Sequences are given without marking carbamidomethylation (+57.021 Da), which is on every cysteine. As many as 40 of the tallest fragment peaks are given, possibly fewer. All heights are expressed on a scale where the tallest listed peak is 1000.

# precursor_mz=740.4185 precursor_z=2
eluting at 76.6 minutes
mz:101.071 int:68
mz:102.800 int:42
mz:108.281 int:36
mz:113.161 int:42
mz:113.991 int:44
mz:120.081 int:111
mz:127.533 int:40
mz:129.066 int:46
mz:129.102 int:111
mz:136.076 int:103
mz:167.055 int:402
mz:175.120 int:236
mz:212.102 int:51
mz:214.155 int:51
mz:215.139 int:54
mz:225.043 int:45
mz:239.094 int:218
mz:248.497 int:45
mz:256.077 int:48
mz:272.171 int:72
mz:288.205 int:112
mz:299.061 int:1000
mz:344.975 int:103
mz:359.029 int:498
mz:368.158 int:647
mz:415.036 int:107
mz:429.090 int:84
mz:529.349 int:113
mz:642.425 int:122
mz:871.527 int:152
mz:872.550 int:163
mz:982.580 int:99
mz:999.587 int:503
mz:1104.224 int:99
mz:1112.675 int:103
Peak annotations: 175.120: y1+, 288.205: y2+, 529.349: y4+, 642.425: y5+, 871.527: y7+, 999.587: y8+, 1112.675: y9+, 368.158: b3+, 982.580: y8-NH3+, 212.102: a2+, 101.071: Imm-Q
ID: (pyro)-QQQIQTQLQILR
P(correct): 0.99
Not ruled out: none close
Formula: C64H110N20O20 | Mass error: +1.3 ppm | Explained intensity: 38% | Backbone bonds with an ion: 7 of 11 | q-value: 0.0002 | Protein match: Accessory gland protein Acp36DE (Acp36DE, Q9V3R1) | Residues: 255-266 | Taxon: Drosophila melanogaster | Residues the ladder does not order: Q1-Q3, T6-Q7, Q9-I10

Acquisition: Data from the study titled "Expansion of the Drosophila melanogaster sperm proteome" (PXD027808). Origin (species): Drosophila melanogaster. Sample conditions: strain: w1118; material: sperm from seminal vesicles; time: 7 days old; medium: cornmeal medium. The protease here was trypsin. MS/MS acquired on Q Exactive.